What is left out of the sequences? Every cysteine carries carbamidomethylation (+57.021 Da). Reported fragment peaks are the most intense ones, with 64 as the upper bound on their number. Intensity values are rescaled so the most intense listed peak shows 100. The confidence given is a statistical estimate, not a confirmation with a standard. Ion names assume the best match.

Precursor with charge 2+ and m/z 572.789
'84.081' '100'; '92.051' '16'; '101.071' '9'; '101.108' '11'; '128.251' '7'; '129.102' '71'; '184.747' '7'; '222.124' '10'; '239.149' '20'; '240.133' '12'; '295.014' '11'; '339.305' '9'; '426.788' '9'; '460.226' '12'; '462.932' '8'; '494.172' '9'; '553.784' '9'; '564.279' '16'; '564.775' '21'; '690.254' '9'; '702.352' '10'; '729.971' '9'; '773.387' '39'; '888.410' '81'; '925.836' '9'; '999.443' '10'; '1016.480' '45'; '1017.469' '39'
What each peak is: 84.081: imm K-NH3; 101.071: imm Q; 101.108: a1; 239.149: b2-H2O; 240.133: b2-NH3; 460.226: y4; 564.279: precursor-NH3++; 702.352: y6; 773.387: y7; 888.410: y8; 999.443: y9-NH3; 1016.480: y9
Interpretation: KQDAELNNGR
Estimated confidence: 99%
Other contenders: none
PTMs: none
Molecular formula: C45H77N17O18
Monoisotopic mass: 1143.5632 Da
Intensity explained: 59%
Residues whose order the peaks leave open: E5-L6, N7-R10

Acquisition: Recorded for this sample: organism: bacterioplankton community (unclassified bacteria); material: seawater, 0.2-3 µm filter fraction (free-living bacteria); setting: coastal North Sea, 1 m depth, spring phytoplankton bloom; time: sampling day 7; time of day: 9 pm (late); fraction: gel slice 19. Protease used: trypsin. The measurements used Q Exactive as the mass spectrometer and HCD for fragmentation.